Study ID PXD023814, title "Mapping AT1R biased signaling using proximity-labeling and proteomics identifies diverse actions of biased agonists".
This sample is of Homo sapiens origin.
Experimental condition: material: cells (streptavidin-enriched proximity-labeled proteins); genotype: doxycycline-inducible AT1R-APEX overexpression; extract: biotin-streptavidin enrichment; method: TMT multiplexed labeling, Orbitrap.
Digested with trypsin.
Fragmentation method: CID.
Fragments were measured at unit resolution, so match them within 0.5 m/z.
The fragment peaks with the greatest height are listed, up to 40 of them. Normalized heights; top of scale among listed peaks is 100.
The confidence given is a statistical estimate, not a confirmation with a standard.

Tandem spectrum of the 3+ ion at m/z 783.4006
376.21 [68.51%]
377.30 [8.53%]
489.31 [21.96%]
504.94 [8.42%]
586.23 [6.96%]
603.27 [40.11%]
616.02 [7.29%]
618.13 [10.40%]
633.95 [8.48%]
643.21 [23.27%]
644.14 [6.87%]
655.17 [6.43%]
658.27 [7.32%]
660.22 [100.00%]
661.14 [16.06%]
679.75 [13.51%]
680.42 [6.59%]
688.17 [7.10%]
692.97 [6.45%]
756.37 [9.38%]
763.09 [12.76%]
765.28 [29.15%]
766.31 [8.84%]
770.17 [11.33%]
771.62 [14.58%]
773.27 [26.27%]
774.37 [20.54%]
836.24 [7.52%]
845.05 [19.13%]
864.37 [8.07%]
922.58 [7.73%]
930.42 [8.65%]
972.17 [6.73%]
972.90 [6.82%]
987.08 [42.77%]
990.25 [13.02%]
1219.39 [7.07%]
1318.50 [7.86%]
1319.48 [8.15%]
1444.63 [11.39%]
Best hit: EDEMEENLTQVGSILGNLK[TMT6plex]
Chance of being right: 99%
Modifications: a TMT 6/10/11-plex tag on K19
Molecular formula: C96[13C]4H167N24[15N]O37S
Calculated mass: 2347.1780 Da
Mass error: +0.8 ppm
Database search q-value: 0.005
Residues the ladder does not order: E1-M4, N7-L8, T9-Q10, S13-I14
Identified fragments:
y1	376.21
y1 isotope	377.30
y2	489.31
b4	504.94
y3-NH3	586.23
y3	603.27
b5-H2O	616.02
b5	633.95
y4-NH3	643.21
y4-NH3 isotope	644.14
y4	660.22
y4 isotope	661.14
y11^2+	679.75
b12^2+	688.17
y5-NH3	756.37
b6	763.09
y5	773.27
b15^2+	845.05
b16-H2O^2+	864.37
y15^2+	922.58
b17^2+	930.42
b8-H2O	972.17
b18^2+	987.08
b8	990.25
b10	1219.39
b11	1318.50
b11 isotope	1319.48